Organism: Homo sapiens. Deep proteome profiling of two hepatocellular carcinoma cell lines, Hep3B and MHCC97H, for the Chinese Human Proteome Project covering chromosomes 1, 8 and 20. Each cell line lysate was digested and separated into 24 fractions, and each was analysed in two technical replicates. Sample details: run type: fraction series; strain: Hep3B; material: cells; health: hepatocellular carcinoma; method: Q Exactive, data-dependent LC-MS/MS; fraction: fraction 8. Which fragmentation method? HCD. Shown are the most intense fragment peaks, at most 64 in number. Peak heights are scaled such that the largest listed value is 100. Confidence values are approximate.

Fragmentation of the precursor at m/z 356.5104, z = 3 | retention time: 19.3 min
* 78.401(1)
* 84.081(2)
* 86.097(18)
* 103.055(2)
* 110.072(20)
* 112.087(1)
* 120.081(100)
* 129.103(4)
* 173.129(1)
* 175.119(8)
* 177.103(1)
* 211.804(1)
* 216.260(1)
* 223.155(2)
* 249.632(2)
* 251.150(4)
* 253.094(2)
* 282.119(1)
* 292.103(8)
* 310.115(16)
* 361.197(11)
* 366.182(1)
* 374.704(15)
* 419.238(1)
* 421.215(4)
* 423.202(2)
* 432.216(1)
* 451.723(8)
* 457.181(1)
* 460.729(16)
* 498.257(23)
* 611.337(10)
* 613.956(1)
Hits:
#1 FGDHIHWR (0.99)
Modifications: none; Elemental formula: C50H66N16O11; Theoretical neutral mass: 1066.5097 Da; Error: -0.3 ppm; Intensity explained: 90%; Cleavages seen: 7 of 7; Organism: Homo sapiens; Measured neutral mass: 1066.509 Da; Order not fixed by the main ion series: none
What each peak is: 86.097 immonium L/I, 110.072 immonium H, 112.087 immonium R-17, 120.081 immonium F, 175.119 y1, 177.103 a2, 223.155 HI-28 internal, 249.632 y3^2, 251.150 HI internal, 253.094 DH internal, 310.115 GDH internal, 361.197 y2, 374.704 y5^2, 423.202 GDHI internal, 432.216 y6^2, 451.723 y7-18^2, 457.181 b4, 460.729 y7^2, 498.257 y3, 611.337 y4